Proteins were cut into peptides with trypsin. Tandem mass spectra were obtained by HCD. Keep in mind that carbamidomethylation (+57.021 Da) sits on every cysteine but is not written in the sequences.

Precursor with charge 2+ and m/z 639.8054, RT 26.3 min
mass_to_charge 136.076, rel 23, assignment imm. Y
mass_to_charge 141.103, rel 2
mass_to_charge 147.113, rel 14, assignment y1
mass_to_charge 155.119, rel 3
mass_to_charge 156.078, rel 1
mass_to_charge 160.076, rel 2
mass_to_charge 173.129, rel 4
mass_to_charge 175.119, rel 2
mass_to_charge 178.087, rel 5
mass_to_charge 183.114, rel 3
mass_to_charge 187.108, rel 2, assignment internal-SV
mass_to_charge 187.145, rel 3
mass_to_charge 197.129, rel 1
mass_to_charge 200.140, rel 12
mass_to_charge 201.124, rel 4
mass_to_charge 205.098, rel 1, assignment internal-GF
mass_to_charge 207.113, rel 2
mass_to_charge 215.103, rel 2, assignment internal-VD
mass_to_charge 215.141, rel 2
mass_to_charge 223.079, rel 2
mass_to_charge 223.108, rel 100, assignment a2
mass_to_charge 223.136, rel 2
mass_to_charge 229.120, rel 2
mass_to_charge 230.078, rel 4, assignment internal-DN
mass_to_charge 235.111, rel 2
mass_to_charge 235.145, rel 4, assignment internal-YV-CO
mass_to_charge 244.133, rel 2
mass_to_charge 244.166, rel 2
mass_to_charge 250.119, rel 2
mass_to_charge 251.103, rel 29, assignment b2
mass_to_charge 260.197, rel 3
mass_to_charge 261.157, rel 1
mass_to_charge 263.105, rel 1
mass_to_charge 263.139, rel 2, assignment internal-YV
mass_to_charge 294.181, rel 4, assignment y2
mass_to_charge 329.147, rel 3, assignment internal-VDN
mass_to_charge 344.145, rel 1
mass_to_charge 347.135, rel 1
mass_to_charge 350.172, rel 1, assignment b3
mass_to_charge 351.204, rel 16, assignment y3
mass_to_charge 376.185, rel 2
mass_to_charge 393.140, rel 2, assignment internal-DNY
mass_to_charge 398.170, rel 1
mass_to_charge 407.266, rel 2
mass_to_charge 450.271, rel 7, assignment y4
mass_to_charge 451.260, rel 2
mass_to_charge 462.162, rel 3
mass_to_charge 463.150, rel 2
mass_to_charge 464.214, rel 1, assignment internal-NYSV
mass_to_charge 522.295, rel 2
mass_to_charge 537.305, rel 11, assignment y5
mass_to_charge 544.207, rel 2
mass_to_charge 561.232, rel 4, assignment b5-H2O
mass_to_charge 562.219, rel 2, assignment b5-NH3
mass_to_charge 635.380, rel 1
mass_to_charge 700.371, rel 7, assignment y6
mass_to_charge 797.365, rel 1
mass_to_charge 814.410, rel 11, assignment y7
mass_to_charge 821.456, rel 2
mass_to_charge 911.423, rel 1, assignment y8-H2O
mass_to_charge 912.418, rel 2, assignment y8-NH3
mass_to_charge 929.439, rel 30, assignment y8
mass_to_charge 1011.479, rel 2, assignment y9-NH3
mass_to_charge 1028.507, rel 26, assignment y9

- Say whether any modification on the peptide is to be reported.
  Modifications to report: none.

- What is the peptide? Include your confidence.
  1) SYVDNYSVGFK	0.99

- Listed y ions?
  y1, y2, y3, y4, y5, y6, y7, y8 and y9.